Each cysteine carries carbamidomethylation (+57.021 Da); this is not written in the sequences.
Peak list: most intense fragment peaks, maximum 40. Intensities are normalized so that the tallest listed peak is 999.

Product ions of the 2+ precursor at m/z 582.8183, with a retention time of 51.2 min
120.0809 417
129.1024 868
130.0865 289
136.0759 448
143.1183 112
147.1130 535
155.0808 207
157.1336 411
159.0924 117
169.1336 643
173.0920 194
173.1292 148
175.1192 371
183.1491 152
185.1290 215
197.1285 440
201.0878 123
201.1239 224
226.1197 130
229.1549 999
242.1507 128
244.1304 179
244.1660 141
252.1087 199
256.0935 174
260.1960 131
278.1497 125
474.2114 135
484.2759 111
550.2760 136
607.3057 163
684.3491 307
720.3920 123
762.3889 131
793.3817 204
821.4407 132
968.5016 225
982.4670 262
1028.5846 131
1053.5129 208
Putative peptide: PVFTIGSAGTSK (prob. 99%)
Modifications: none
Molecular formula: C52H85N13O17
Explained intensity: 38%
From protein: Bactericidal permeability-increasing protein (SEPCBS57363_006540, A0ABP0E3Y9)
Location: 761-772
Cleavage: one end was not made by the enzyme
Ion assignments:
120.0809 → immonium F
129.1024 → y1-H2O
130.0865 → y1-NH3
147.1130 → y1
169.1336 → a2
197.1285 → b2
550.2760 → y6
607.3057 → y7
720.3920 → y8
821.4407 → y9
968.5016 → y10

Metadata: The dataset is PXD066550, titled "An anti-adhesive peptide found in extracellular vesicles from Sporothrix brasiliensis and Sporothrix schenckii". The sample under study is from Sporothrix sp. Proteolysis: trypsin. The mass spectrometer used was Orbitrap Exploris 480, with HCD as the fragmentation method.